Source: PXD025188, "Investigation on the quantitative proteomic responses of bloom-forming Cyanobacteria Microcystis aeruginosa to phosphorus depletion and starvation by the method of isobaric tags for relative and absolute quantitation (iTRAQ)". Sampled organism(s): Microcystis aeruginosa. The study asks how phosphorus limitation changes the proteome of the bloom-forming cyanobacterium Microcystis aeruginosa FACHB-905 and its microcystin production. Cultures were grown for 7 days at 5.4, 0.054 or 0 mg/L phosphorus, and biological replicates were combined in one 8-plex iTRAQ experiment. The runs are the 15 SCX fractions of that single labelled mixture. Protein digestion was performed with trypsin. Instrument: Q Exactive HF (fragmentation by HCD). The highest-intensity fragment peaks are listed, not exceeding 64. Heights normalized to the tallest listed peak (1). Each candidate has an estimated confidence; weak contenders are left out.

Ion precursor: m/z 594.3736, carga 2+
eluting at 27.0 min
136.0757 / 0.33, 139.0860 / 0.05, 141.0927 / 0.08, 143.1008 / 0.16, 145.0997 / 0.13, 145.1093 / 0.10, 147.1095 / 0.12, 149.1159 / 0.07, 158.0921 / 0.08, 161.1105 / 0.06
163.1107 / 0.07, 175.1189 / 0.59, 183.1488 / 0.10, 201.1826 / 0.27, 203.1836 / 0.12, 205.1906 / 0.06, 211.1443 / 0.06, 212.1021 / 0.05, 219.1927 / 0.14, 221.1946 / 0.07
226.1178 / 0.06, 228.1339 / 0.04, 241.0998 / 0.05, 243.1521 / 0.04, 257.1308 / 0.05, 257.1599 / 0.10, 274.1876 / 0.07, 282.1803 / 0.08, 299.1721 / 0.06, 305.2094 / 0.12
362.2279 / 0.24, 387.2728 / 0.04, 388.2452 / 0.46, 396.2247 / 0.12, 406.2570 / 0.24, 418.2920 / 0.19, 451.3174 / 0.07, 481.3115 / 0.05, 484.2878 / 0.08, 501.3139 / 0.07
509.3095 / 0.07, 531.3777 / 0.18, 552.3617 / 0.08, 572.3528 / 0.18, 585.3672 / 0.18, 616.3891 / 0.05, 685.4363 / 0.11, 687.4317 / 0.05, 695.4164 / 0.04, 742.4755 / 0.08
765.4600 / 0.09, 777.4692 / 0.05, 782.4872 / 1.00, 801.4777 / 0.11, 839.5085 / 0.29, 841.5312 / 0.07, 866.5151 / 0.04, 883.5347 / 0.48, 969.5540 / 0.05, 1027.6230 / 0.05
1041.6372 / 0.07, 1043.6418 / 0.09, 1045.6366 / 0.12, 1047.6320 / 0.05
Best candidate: [+304.2054]-TPLANLVR
How sure: very high
Molecular formula: C46[13C]7H94N15[15N]O14
Theoretical neutral mass: 1186.7341 Da
Mass error: -1.2 ppm
Intensity explained: 40%
Bond coverage: 7 of 7
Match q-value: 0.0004
Source protein: Photosystem I P700 chlorophyll a apoprotein A2 (psaB, B0JUY1)
Location: 688-695
Organism: Microcystis aeruginosa
Order not fixed by the main ion series: none
Peak labels: 158.0921 is y1-NH3 | 175.1189 is y1 | 257.1599 is y2-NH3 | 274.1876 is y2 | 282.1803 is int(PLA) | 299.1721 is int(LAN) | 387.2728 is y3 | 396.2247 is int(PLAN) | 406.2570 is b1 | 484.2878 is y4-NH3 | 501.3139 is y4 | 509.3095 is int(PLANL) | 572.3528 is y5 | 585.3672 is p-H2O^2 | 616.3891 is b3 | 685.4363 is y6 | 687.4317 is b4 | 765.4600 is y7-NH3 | 782.4872 is y7 | 801.4777 is b5